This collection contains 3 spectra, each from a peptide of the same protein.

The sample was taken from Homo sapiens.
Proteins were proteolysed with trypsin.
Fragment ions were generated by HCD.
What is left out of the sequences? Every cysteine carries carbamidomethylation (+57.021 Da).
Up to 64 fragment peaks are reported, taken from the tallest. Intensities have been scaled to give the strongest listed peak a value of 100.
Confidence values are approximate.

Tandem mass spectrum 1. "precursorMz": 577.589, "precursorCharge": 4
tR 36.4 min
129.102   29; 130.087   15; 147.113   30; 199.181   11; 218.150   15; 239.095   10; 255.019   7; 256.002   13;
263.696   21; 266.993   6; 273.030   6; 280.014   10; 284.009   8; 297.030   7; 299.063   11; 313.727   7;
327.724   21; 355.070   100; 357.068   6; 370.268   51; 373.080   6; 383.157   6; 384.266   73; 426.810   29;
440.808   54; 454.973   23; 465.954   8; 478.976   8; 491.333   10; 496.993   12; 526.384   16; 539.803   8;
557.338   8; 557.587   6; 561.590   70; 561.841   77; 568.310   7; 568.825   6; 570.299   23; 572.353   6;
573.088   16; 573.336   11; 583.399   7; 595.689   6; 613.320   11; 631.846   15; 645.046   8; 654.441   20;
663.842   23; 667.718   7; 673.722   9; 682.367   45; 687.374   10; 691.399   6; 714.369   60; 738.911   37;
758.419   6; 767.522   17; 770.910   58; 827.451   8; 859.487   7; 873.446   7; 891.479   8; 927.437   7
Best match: RKLKGAILTTM(+15.99)LATRNFSAAK, near certain
Matched peaks:
129.102   29 (y1-H2O); 130.087   15 (y1-NH3); 147.113   30 (y1); 199.181   11 (unknown); 218.150   15 (y2); 239.095   10 (unknown); 255.019   7 (unknown); 256.002   13 (unknown);
263.696   21 (b4²⁺); 266.993   6 (unknown); 273.030   6 (unknown); 280.014   10 (unknown); 284.009   8 (unknown); 297.030   7 (unknown); 299.063   11 (unknown); 313.727   7 (unknown);
327.724   21 (b6²⁺); 355.070   100 (unknown); 357.068   6 (unknown); 370.268   51 (unknown); 373.080   6 (unknown); 383.157   6 (unknown); 384.266   73 (b7²⁺); 426.810   29 (unknown);
440.808   54 (b8²⁺); 454.973   23 (unknown); 465.954   8 (unknown); 478.976   8 (unknown); 491.333   10 (b9²⁺); 496.993   12 (unknown); 526.384   16 (b4); 539.803   8 (y10²⁺);
557.338   8 (unknown); 557.587   6 (unknown); 561.590   70 (prec-CH4SO⁴⁺); 561.841   77 (prec-CH4SO⁴⁺ iso1); 568.310   7 (unknown); 568.825   6 (unknown); 570.299   23 (unknown); 572.353   6 (unknown);
573.088   16 (prec-H2O⁴⁺); 573.336   11 (prec-NH3⁴⁺); 583.399   7 (b5); 595.689   6 (b16³⁺); 613.320   11 (y11²⁺); 631.846   15 (y12-CH4SO²⁺); 645.046   8 (unknown); 654.441   20 (b6);
663.842   23 (y12²⁺); 667.718   7 (unknown); 673.722   9 (b18³⁺); 682.367   45 (y13-CH4SO²⁺); 687.374   10 (unknown); 691.399   6 (unknown); 714.369   60 (y13²⁺); 738.911   37 (y14-CH4SO²⁺);
758.419   6 (unknown); 767.522   17 (b7); 770.910   58 (y14²⁺); 827.451   8 (y15²⁺); 859.487   7 (y17-CH4SO²⁺); 873.446   7 (unknown); 891.479   8 (y17²⁺); 927.437   7 (unknown)

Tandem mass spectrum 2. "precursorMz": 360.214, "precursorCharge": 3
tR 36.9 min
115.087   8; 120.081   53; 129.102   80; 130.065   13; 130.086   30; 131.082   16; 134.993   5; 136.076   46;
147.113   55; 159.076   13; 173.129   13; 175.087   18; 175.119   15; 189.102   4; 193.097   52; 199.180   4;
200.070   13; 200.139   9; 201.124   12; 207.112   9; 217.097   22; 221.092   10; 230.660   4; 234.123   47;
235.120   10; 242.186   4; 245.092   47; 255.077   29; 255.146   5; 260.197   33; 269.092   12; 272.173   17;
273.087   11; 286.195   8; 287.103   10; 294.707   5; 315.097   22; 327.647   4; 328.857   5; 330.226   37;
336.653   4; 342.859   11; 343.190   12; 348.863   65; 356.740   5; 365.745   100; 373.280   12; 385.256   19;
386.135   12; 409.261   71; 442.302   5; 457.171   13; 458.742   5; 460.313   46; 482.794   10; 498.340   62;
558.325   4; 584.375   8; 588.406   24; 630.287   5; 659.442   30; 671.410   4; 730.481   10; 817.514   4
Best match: NFSAAKSLLK, near certain
Matched peaks:
115.087   8 (unknown); 120.081   53 (Imm-F); 129.102   80 (y1-H2O); 130.065   13 (unknown); 130.086   30 (y1-NH3); 131.082   16 (int. SA-CO); 134.993   5 (unknown); 136.076   46 (unknown);
147.113   55 (y1); 159.076   13 (int. SA); 173.129   13 (int. SL-CO); 175.087   18 (unknown); 175.119   15 (unknown); 189.102   4 (unknown); 193.097   52 (unknown); 199.180   4 (unknown);
200.070   13 (unknown); 200.139   9 (int. AK); 201.124   12 (int. SL); 207.112   9 (unknown); 217.097   22 (unknown); 221.092   10 (unknown); 230.660   4 (y4²⁺); 234.123   47 (a2);
235.120   10 (unknown); 242.186   4 (y2-H2O); 245.092   47 (b2-NH3); 255.077   29 (unknown); 255.146   5 (unknown); 260.197   33 (y2); 269.092   12 (unknown); 272.173   17 (unknown);
273.087   11 (unknown); 286.195   8 (y5-NH3²⁺); 287.103   10 (unknown); 294.707   5 (y5²⁺); 315.097   22 (unknown); 327.647   4 (unknown); 328.857   5 (unknown); 330.226   37 (y6²⁺);
336.653   4 (unknown); 342.859   11 (unknown); 343.190   12 (unknown); 348.863   65 (unknown); 356.740   5 (y7-H2O²⁺); 365.745   100 (y7²⁺); 373.280   12 (y3); 385.256   19 (unknown);
386.135   12 (unknown); 409.261   71 (y8²⁺); 442.302   5 (y4-H2O); 457.171   13 (unknown); 458.742   5 (unknown); 460.313   46 (y4); 482.794   10 (y9²⁺); 498.340   62 (unknown);
558.325   4 (unknown); 584.375   8 (unknown); 588.406   24 (y5); 630.287   5 (unknown); 659.442   30 (y6); 671.410   4 (unknown); 730.481   10 (y7); 817.514   4 (y8)

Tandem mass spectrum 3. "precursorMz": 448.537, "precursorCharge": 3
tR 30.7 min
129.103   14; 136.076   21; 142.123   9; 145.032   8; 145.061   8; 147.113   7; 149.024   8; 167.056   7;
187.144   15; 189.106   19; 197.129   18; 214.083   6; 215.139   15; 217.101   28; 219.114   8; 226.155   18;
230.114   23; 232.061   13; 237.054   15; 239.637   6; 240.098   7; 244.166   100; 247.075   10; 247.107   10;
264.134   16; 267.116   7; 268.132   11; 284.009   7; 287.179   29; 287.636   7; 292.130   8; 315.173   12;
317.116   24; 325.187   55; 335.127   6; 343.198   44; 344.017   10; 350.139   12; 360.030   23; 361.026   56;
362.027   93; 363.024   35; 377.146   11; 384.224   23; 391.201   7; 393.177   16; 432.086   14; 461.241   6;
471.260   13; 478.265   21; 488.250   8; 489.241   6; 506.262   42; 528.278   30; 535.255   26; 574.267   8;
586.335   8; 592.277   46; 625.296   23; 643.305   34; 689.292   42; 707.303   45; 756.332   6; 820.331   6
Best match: LTQYMDGSGM(+15.99)PK, near certain
Matched peaks:
129.103   14 (y1-H2O); 136.076   21 (Imm-Y); 142.123   9 (unknown); 145.032   8 (unknown); 145.061   8 (int. GS); 147.113   7 (y1); 149.024   8 (unknown); 167.056   7 (unknown);
187.144   15 (a2); 189.106   19 (unknown); 197.129   18 (b2-H2O); 214.083   6 (unknown); 215.139   15 (b2); 217.101   28 (unknown); 219.114   8 (unknown); 226.155   18 (y2-H2O);
230.114   23 (int. TQ); 232.061   13 (unknown); 237.054   15 (unknown); 239.637   6 (unknown); 240.098   7 (unknown); 244.166   100 (y2); 247.075   10 (int. MD); 247.107   10 (unknown);
264.134   16 (int. QY-CO); 267.116   7 (unknown); 268.132   11 (y5²⁺); 284.009   7 (unknown); 287.179   29 (unknown); 287.636   7 (y6-H2O²⁺); 292.130   8 (int. QY); 315.173   12 (unknown);
317.116   24 (unknown); 325.187   55 (b3-H2O); 335.127   6 (unknown); 343.198   44 (b3); 344.017   10 (unknown); 350.139   12 (unknown); 360.030   23 (unknown); 361.026   56 (unknown);
362.027   93 (unknown); 363.024   35 (unknown); 377.146   11 (unknown); 384.224   23 (y4-CH4SO); 391.201   7 (y3); 393.177   16 (int. TQY); 432.086   14 (unknown); 461.241   6 (unknown);
471.260   13 (y5-CH4SO); 478.265   21 (a4); 488.250   8 (b4-H2O); 489.241   6 (unknown); 506.262   42 (b4); 528.278   30 (y6-CH4SO); 535.255   26 (y5); 574.267   8 (y6-H2O);
586.335   8 (unknown); 592.277   46 (y6); 625.296   23 (unknown); 643.305   34 (y7-CH4SO); 689.292   42 (y7-H2O); 707.303   45 (y7); 756.332   6 (unknown); 820.331   6 (y8-H2O)

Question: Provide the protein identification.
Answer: Calcium/calmodulin-dependent protein kinase type II subunit delta (CAMK2D, Q13557).

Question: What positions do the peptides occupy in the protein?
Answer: RKLKGAILTTMLATRNFSAAK (298-318), NFSAAKSLLK (313-322), LTQYMDGSGMPK (434-445).

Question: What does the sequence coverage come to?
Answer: That is 37 of 499 residues, so 7%.